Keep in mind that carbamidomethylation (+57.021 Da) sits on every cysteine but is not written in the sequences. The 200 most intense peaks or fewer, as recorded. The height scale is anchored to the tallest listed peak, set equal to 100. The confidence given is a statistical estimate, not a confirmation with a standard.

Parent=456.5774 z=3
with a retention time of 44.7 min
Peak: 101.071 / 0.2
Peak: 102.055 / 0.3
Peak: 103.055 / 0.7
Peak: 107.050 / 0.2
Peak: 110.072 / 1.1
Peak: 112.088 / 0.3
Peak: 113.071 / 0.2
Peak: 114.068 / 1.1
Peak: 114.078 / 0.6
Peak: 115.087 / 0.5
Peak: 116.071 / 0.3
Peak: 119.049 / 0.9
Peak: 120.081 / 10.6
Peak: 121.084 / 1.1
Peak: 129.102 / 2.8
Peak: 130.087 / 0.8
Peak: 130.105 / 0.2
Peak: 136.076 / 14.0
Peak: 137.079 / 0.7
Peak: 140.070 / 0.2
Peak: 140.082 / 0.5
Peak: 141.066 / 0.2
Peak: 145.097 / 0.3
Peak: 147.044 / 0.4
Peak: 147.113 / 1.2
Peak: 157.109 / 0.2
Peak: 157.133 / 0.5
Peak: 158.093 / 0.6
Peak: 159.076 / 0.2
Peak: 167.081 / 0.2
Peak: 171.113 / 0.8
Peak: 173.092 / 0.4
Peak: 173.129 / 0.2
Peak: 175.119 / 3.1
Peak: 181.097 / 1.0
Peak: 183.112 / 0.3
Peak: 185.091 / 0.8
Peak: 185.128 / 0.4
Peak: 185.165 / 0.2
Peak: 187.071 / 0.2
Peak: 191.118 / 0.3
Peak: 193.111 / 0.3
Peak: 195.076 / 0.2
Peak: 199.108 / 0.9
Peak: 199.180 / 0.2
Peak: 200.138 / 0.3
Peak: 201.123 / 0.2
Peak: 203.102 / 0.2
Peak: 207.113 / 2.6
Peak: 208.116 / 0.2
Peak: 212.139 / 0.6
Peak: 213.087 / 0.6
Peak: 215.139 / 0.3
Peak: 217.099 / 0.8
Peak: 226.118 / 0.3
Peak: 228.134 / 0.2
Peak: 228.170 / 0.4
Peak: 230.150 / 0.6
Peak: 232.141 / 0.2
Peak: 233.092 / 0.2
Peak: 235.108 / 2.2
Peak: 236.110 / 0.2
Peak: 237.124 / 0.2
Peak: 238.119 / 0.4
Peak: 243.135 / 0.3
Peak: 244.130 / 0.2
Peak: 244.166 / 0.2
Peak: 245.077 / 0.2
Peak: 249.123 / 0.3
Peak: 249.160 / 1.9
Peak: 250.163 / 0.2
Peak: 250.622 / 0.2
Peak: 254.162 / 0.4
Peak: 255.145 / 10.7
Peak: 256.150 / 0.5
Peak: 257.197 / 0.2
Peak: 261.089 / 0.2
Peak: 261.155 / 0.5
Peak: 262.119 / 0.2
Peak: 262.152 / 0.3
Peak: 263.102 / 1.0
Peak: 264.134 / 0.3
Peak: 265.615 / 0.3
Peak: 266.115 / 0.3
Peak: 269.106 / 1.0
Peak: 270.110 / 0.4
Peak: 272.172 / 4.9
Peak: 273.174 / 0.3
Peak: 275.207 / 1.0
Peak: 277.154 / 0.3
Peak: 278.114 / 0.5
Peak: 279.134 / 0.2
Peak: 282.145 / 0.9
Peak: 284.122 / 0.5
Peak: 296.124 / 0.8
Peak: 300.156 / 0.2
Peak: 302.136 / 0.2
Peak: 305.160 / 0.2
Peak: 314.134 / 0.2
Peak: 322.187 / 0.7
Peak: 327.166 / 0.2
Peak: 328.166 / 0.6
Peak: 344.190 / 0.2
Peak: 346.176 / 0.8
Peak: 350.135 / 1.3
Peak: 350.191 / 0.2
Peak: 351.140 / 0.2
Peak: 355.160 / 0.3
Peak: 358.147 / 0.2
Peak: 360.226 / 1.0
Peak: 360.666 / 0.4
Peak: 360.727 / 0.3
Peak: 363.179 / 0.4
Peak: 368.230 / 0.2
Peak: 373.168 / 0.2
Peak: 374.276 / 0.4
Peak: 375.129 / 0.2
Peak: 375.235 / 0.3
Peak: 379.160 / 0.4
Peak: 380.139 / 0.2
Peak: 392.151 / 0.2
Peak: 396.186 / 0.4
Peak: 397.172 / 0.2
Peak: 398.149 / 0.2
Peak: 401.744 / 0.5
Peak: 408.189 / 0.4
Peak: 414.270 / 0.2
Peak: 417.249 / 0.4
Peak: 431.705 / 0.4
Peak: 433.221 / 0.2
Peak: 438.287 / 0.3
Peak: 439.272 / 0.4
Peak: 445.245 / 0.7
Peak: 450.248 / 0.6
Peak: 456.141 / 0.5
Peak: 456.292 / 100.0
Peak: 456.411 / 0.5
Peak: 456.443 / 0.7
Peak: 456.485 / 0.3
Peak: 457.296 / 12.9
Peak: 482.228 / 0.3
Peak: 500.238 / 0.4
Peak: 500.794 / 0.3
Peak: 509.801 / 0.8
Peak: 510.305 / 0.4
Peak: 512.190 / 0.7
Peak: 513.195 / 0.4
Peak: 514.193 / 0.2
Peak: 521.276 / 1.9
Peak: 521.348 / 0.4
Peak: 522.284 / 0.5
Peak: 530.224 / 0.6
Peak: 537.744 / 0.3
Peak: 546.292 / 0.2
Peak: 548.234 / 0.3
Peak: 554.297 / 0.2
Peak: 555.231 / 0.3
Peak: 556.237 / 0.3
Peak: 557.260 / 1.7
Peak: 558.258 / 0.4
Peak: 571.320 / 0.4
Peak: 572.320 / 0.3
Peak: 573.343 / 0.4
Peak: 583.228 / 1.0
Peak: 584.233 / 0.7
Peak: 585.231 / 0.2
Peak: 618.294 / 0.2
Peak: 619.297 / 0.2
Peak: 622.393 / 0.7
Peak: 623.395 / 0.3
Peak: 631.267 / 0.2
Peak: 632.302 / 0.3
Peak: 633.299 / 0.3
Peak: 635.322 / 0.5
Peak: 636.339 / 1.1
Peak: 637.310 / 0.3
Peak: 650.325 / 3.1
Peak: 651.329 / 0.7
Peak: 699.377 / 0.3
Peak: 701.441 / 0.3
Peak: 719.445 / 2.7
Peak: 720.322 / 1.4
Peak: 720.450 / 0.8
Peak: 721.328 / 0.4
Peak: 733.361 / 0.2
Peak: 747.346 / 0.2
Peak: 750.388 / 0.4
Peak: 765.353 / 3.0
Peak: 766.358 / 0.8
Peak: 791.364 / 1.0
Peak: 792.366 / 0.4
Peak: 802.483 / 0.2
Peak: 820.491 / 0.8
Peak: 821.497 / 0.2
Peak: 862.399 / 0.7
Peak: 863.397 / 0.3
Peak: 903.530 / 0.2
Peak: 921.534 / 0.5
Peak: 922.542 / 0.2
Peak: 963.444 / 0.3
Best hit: YADPTTPTFVKK
Est. probability: 99%
Competing matches: none
Modifications: none; Monoisotopic mass: 1366.7133 Da; Matched intensity: 22%; Backbone bonds with an ion: 10 of 11; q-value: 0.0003; Protein's organism: Segatella baroniae; Order taken from the database: Y1-A2
Fragment assignments:
136.076,imm Y
120.081,imm F
129.102,y_1-H2O
719.445,y_6
207.113,a_2
235.108,b_2
350.135,b_3
147.113,y_1
121.084,imm F iso1
275.207,y_2
360.226,y_6(2+)
282.145,PTT-H2O internal
296.124,DPT-H2O internal
509.801,y_9(2+)
820.491,y_7
346.176,PTF internal
130.087,y_1-NH3
217.099,b_2-H2O
720.450,y_6 iso1
622.393,y_5
137.079,imm Y iso1
445.245,PTFV internal
328.166,PTF-H2O internal
530.224,b_5-H2O
921.534,y_8
284.122,ADP internal
401.744,y_7-H2O(2+)
521.348,y_4
573.343,PTFVK internal
374.276,y_3
510.305,y_9(2+) iso1
548.234,b_5
500.794,y_9-H2O(2+)
701.441,y_6-H2O
623.395,y_5 iso1
360.727,y_6(2+) iso1
821.497,y_7 iso1
208.116,a_2 iso1
314.134,DPT internal
300.156,PTT internal
236.110,b_2 iso1
631.267,b_6-H2O
922.542,y_8 iso1
802.483,y_7-H2O
257.197,y_2-H2O
903.530,y_8-H2O
130.105,y_1-H2O iso1
351.140,b_3 iso1
Another precursor seems to contribute: HMENAFNLM[Oxidation]NK [z=3] - y_2 261.155, b_2 269.106, b_3 398.149, y_3 408.189, b_4 512.190, y_4 521.276, b_5 583.228, y_5 635.322

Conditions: Species: Segatella baroniae B14. The sample: strain: B14; material: cells; medium: M2-B. The proteins had been digested by trypsin. The measurements used Q Exactive HF as the mass spectrometer and HCD for fragmentation.